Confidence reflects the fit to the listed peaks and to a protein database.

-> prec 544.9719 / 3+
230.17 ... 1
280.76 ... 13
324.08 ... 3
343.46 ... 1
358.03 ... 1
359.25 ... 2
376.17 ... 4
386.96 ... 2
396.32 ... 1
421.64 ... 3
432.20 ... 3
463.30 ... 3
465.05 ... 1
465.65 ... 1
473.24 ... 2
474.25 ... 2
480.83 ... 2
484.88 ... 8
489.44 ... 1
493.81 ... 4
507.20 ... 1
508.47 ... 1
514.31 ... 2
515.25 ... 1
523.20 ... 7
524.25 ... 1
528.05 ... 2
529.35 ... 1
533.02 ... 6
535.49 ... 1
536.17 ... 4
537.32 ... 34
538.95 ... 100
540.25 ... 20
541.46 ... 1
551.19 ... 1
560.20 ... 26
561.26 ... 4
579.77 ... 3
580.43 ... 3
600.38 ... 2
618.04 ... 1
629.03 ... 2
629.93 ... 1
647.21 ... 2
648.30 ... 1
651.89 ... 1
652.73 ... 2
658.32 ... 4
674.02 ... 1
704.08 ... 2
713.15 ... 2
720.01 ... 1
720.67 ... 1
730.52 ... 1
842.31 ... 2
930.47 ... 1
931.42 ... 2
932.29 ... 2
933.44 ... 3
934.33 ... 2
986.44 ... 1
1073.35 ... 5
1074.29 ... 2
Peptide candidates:
#1 [+229.1629]-FAPPAESGSPSK[+229.1629] (confidence 98%)
PTMs: a TMT 6/10/11-plex tag on the N-terminus and a TMT 6/10/11-plex tag on K12
Molecular formula: C68[13C]8H119N15[15N]2O22
Theoretical neutral mass: 1631.8925 Da
Mass error: +0.9 ppm
Cleavages seen: 5 of 11
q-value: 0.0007
Organism: Mus musculus
Precursor neutral mass: 1631.894 Da
Fragment matches: 280.76 y3^2, 324.08 y4^2, 376.17 y1, 421.64 b6^2, 463.30 y2, 484.88 b8-H2O^2, 493.81 b8^2, 537.32 b9^2, 538.95 prec-H2O^3, 560.20 y3, 561.26 y3+i, 647.21 y4, 842.31 b6, 1073.35 b9, 1074.29 b9+i

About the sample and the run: The study covers Homo sapiens and Mus musculus. Recorded for this sample: material: hippocampus; tmt channels: Ubqln2 knockout and wild type littermates mixed; method: TMT10-plex SPS-MS3, Orbitrap Fusion; fraction: 9. Proteolysis: trypsin. MS2 fragmentation method: CID. Fragment tolerance: 0.5 m/z.